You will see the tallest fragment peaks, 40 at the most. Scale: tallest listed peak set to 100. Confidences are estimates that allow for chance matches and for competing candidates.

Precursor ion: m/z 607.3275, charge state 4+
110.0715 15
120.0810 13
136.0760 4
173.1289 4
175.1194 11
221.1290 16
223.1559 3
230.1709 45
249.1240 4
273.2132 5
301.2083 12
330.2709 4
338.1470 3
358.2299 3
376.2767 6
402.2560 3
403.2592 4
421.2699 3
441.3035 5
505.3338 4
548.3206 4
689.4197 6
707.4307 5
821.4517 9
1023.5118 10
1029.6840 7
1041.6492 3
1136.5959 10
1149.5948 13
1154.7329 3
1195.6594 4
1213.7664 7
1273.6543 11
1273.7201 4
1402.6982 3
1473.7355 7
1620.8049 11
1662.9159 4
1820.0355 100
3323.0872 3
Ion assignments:
mz,ion
175.1194,y1
821.4517,y4
1023.5118,y6
1136.5959,y7
1273.6543,y8
1402.6982,y9
1473.7355,y10
1620.8049,y11
249.1240,b2
707.4307,b4
689.4197,b4-18
221.1290,a2
338.1470,int(AEH)
110.0715,Imm-H
120.0810,Imm-F
230.1709,whole tag
Proposed peptides: {"TFK[+229.1629]TVFAEHISDEC[+57.0215]K[+229.1629]R": "99%"}
Modified residues: a TMT 6/10/11-plex tag on K3, carbamidomethylation on C14 and a TMT 6/10/11-plex tag on K15; Error: -0.9 ppm; Backbone bonds with an ion: 10 of 15; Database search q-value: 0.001; Source protein: Large ribosomal subunit protein uL3 (RPL3, P39023)

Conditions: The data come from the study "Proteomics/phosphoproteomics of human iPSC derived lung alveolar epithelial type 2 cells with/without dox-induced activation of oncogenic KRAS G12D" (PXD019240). Biological source: Homo sapiens. Recorded for this sample: strain: iPSC line with NKX2-1 GFP and SFTPC tdTomato reporters; material: iPSC-derived alveolar epithelial type 2 cells; genotype: doxycycline-inducible KRAS G12D in AAVS1; extract: whole proteome; tmt mix: doxycycline vs vehicle. The proteins were cleaved with trypsin. Data acquired on Q Exactive HF-X. Fragment m/z values are singly charged equivalents where a charge could be assigned, and as recorded otherwise.